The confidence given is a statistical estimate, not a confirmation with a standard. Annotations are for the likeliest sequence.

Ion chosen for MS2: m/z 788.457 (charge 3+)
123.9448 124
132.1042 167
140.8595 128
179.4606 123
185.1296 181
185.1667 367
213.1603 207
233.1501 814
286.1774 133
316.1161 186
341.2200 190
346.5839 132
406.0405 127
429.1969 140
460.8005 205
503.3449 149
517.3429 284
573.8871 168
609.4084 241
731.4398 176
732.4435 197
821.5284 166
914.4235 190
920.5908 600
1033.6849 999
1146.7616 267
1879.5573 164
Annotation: y1 132.1042; internal IA 185.1296; a2 185.1667; b2 213.1603; y2 233.1501; y3-H2O 286.1774; internal AED 316.1161; b3 341.2200; internal IAED 429.1969; b9++ 460.8005; b10++ 517.3429; b11++ 573.8871; b12++ 609.4084; b14++ 731.4398; b9 920.5908; b10 1033.6849; b11 1146.7616
Putative IDs:
1. IVQAGKPLLIIAEDVEGEALATL (confidence 0.90)
Elemental formula: C107H183N25O34 | Theoretical neutral mass: 2362.3359 Da | Explained intensity: 78% | Neutral mass: 2362.349 Da | Cleavage: one end was not made by the enzyme | Order taken from the database: I1-V2, A4-L9, E13-D14, V15-A21

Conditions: Taxonomy: Desulfofundulus sp. TPOSR. The sample: strain: TPOSR (DSM 110707); genome: GCF_011393055.1; material: cells; treatment: methanol (20 mM) as electron donor; time: mid-exponential phase. The peptides come from proteins digested with trypsin. Mass spectrometer Orbitrap Exploris 480, fragmentation HCD.